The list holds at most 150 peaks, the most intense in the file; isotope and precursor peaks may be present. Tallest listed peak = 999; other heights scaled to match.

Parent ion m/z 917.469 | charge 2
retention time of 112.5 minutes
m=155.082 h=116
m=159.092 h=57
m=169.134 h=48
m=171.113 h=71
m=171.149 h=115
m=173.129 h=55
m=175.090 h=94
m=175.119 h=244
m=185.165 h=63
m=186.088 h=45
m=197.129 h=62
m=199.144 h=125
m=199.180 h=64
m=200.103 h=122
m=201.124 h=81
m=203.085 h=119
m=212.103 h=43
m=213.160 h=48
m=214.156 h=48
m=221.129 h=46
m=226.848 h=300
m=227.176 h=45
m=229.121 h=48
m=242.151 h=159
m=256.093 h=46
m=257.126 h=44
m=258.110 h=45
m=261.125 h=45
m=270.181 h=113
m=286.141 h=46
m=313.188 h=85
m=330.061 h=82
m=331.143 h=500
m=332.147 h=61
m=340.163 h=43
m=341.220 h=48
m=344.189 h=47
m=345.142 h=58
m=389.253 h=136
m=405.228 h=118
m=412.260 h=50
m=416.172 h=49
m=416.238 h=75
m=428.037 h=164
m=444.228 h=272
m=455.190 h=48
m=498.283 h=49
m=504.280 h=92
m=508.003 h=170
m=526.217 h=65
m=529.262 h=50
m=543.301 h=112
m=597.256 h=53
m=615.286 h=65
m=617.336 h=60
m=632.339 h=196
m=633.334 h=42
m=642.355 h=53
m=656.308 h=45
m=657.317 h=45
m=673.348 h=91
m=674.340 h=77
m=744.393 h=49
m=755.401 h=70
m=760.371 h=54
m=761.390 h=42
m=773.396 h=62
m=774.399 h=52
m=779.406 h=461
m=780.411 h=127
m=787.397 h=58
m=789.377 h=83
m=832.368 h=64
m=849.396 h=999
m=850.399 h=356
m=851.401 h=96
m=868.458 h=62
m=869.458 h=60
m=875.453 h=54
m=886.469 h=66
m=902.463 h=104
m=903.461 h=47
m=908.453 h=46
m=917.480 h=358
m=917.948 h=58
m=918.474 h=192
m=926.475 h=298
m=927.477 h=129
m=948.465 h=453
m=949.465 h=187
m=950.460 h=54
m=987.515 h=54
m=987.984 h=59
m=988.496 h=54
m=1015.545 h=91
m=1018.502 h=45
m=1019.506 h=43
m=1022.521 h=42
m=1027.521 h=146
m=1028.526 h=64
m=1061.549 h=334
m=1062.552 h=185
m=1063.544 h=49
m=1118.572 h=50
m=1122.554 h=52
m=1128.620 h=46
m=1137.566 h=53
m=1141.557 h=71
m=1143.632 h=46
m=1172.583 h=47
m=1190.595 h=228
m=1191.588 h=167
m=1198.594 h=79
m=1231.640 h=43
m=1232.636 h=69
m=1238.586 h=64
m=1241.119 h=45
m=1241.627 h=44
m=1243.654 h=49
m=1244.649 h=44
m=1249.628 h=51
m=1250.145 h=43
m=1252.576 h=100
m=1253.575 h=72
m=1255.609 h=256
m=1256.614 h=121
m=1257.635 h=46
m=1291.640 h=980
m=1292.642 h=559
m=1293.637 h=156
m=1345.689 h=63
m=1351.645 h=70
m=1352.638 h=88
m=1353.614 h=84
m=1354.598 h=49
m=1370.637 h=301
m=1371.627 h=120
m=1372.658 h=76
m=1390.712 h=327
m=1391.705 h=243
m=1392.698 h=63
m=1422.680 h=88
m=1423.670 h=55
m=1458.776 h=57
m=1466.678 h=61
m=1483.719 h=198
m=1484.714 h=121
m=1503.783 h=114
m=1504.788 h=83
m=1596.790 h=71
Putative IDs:
1. MAQLVTELVPTMDMVR | secure
PTMs: none
Calculated monoisotopic mass: 1832.9198 Da
Explained intensity: 47%
Bonds covered: 10 of 15
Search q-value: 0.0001
Source protein: Glutamate-1-semialdehyde 2,1-aminomutase (hemL, Q8X4V5)
Organism: Escherichia coli
Stretches of unproven order: M1-A2, P10-D13, M14-V15
Ions assigned: 169.134 int. VP-CO, 173.129 int. VT-CO, 175.090 a2, 175.119 y1, 185.165 int. LV-CO, 197.129 int. VP, 200.103 int. AQ, 201.124 int. VT, 203.085 b2, 213.160 int. LV, 214.156 int. QL-CO, 242.151 int. QL, 313.188 int. AQL, 331.143 b3, 332.147 b3 isotope, 341.220 int. QLV, 405.228 y3, 444.228 b4, 543.301 b5, 773.396 b7, 774.399 b7 isotope, 832.368 y7-NH3, 849.396 y7, 850.399 y7 isotope, 851.401 y7 2nd isotope, 868.458 b8-H2O, 869.458 b8-H2O isotope, 886.469 b8, 908.453 p-H2O++, 948.465 y8, 949.465 y8 isotope, 950.460 y8 2nd isotope, 1061.549 y9, 1062.552 y9 isotope, 1172.583 y10-H2O, 1190.595 y10, 1291.640 y11, 1292.642 y11 isotope, 1293.637 y11 2nd isotope, 1390.712 y12, 1391.705 y12 isotope, 1392.698 y12 2nd isotope, 1503.783 y13, 1504.788 y13 isotope

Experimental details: The sample comes from Escherichia coli. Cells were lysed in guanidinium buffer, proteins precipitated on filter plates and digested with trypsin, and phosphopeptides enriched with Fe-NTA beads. Digestion: trypsin. The method of fragmentation was HCD.